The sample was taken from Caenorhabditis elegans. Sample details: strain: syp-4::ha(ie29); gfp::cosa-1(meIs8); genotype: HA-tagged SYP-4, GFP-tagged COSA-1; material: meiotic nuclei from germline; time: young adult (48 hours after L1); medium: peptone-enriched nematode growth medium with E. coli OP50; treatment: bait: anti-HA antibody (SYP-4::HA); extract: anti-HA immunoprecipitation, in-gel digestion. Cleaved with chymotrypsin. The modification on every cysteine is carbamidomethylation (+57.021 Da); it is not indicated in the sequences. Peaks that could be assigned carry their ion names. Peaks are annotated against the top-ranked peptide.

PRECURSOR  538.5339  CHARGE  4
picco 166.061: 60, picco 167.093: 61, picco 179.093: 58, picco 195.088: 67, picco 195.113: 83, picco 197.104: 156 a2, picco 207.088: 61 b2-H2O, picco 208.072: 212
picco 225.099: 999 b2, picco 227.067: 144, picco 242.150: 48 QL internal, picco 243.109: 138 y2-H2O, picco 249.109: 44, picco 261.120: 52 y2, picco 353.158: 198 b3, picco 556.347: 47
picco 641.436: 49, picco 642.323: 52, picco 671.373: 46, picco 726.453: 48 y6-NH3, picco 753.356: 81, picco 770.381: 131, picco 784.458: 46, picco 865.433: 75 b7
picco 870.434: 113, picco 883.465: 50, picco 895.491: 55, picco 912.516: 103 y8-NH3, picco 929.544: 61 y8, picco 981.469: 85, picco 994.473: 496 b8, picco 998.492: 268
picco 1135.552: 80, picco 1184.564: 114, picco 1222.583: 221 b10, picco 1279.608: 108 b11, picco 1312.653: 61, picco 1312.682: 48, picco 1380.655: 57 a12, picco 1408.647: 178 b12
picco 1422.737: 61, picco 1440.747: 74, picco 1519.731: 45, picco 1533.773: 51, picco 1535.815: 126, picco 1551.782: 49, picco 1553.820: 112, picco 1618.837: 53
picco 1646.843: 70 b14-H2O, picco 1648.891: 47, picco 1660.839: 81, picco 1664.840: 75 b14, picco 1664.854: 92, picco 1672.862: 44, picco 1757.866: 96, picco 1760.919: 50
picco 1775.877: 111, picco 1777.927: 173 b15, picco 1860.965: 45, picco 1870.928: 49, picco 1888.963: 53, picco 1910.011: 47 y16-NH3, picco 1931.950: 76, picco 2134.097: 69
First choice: SHQLERNEIDGEKKIIQN (prob. 99%)
Mods: none
Molecular formula: C90H151N29O32
Precursor mass error: -0.7 ppm
Matched intensity: 49%
Cleavages seen: 10 of 17
From protein: Peptidase M24 domain-containing protein (CELE_W08E12.7, Q9N5B3)
Location: 198-215
Taxon: Caenorhabditis elegans
Measured neutral mass: 2150.106 Da
Cleavage: one end was not made by the enzyme